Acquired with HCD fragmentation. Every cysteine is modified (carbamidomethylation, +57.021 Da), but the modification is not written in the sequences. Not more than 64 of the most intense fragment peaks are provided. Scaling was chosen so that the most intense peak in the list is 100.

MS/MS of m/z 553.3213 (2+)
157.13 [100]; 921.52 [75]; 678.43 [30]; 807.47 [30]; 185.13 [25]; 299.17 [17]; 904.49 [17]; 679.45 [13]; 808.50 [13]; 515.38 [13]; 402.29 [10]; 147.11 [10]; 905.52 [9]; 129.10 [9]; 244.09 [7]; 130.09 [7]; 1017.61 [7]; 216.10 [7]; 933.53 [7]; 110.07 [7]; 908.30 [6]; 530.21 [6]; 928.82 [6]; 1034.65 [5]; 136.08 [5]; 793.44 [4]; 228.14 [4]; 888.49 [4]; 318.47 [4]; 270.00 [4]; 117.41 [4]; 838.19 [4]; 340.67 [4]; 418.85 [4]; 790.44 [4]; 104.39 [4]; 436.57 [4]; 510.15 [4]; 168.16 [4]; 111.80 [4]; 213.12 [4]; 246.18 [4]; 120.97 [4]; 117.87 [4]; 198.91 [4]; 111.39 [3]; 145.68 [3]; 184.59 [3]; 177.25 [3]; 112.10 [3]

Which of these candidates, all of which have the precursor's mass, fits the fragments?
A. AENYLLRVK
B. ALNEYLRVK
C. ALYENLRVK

Option B, ALNEYLRVK.

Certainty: very strong, 99%
Ion assignments:
* 129.10 = y1-H2O
* 130.09 = y1-NH3
* 136.08 = imm(Y)
* 147.11 = y1
* 157.13 = a2
* 185.13 = b2
* 216.10 = int. NE-CO
* 228.14 = int. LN
* 244.09 = int. NE
* 246.18 = y2
* 299.17 = b3
* 402.29 = y3
* 678.43 = y5
* 790.44 = y6-NH3
* 807.47 = y6
* 904.49 = y7-NH3
* 921.52 = y7